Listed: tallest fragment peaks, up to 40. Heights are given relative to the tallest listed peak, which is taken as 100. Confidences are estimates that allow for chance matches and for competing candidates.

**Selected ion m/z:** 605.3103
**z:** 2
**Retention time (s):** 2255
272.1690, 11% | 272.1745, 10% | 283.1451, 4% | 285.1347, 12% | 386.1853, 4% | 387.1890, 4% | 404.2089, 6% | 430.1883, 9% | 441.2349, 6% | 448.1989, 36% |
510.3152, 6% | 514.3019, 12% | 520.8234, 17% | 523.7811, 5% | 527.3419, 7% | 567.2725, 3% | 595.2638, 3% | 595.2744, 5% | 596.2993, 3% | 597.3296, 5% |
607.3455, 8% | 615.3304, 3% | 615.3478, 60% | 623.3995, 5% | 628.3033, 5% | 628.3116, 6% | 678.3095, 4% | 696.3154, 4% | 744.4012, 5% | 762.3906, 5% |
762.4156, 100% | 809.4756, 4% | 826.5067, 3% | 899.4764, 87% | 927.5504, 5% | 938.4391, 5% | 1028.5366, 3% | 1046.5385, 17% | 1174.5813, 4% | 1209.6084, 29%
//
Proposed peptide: YFHFTIEPR
Chance of being right: 0.99
Lower-ranked matches: n/a
Mods: none
Chemical formula: C59H80N14O14
Monoisotopic mass: 1208.5978 Da
Error: +6.8 ppm
Intensity explained: 81%
Residues the ladder does not order: I6-E7, P8-R9
Assignments: 272.1690 (y2), 283.1451 (a2), 285.1347 (internal FH), 386.1853 (internal HFT), 430.1883 (b3-18), 441.2349 (y7-18^2), 448.1989 (b3), 514.3019 (y4), 523.7811 (y8^2), 567.2725 (a4), 595.2638 (b4), 596.2993 (parent-18^2), 597.3296 (y5-18), 615.3478 (y5), 678.3095 (b5-18), 696.3154 (b5), 744.4012 (y6-18), 762.4156 (y6), 899.4764 (y7), 938.4391 (b7), 1028.5366 (y8-18), 1046.5385 (y8), 1209.6084 (parent)

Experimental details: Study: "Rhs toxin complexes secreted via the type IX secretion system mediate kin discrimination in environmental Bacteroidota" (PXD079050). This one is from Chryseobacterium nematophagum. The digestion used trypsin. Data were collected on timsTOF HT.